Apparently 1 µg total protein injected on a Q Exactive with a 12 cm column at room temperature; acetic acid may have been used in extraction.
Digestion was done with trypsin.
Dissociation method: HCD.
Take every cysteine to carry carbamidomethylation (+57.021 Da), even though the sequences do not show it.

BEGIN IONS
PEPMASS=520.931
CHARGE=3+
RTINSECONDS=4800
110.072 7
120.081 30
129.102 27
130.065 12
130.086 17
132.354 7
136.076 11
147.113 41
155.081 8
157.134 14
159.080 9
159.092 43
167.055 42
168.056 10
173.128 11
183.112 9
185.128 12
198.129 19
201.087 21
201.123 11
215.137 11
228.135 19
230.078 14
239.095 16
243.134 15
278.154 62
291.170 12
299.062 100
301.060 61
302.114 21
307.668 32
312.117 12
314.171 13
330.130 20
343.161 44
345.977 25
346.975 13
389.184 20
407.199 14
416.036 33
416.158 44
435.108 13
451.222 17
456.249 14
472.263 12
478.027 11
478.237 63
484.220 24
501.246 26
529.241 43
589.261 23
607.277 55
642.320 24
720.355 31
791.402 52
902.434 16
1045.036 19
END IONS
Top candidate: INDWLQALEAEMK
Probability correct: 0.99
Alternatives: none
Modified residues: none | Calculated mass: 1559.7654 Da | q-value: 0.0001 | Order not shown by the fragments: I1-N2
Peak labels: y4 (478.237), y2 (278.154), y5 (607.277), y7 (791.402), b3 (343.161), int NDW (416.158), b4 (529.241), imm W (159.092), y1 (147.113), y6 (720.355), y1-H2O (129.102), a4 (501.246), b5 (642.320), y5-H2O (589.261), int DW (302.114), int EA (201.087), y3-H2O (389.184), int EAE (330.130), b2 (228.135), y1-NH3 (130.086), y8-H2O(2+) (451.222), y8-NH3 (902.434), int LE (243.134), int ND (230.078), int AL-CO (157.134), y3 (407.199), int ALE (314.171), int AL (185.128), int EAE-H2O (312.117), int LE-CO (215.137)